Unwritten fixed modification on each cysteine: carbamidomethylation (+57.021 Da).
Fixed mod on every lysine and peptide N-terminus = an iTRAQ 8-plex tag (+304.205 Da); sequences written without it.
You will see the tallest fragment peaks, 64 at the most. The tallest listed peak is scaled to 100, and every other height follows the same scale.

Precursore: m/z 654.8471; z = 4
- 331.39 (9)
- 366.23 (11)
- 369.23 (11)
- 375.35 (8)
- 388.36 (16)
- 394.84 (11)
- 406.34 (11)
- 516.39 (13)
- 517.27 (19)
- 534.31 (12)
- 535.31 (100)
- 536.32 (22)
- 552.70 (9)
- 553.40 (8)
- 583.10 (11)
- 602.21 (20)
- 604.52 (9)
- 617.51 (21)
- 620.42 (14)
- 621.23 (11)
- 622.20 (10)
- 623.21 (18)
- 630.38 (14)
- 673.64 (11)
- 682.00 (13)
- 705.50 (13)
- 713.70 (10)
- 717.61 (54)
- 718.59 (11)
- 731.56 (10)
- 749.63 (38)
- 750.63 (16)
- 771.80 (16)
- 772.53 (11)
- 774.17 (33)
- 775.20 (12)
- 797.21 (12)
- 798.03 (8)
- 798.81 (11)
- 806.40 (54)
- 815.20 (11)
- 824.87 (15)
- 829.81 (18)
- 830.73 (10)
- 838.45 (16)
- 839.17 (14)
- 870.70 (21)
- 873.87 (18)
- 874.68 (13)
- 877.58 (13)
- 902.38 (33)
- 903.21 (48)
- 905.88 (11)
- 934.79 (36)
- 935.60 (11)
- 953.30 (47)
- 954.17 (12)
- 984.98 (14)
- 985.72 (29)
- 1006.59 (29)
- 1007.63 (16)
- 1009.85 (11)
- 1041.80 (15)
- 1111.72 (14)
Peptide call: TEITGAEIAEEM(+15.99)EKERR (prob. 99%)
Modifications: oxidation on M12; Chemical formula: C95[13C]14H186N30[15N]2O39S; Intensity explained: 35%; Bond coverage: 8 of 16; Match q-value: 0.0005
Annotation:
331.39 y(2)
406.34 b(1)
517.27 b(2)-H2O
535.31 b(2)
536.32 b(2) isotope
620.42 a(3)
630.38 b(3)-H2O
749.63 y(9) 2+
806.40 b(5) or y(10) 2+
870.70 y(11) 2+
877.58 b(6)
934.79 y(13) 2+
984.98 y(14) 2+
1006.59 b(7)
1007.63 b(7) isotope
1041.80 y(15) 2+

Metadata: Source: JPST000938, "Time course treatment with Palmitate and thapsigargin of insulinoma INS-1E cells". Source organism: Rattus rattus. The sample: material: INS-1E insulinoma cells; strain: INS-1E. Digested with trypsin. Fragmentation by CID; spectra measured on LTQ Orbitrap Velos. Fragments were measured at unit resolution, so match them within 0.5 m/z.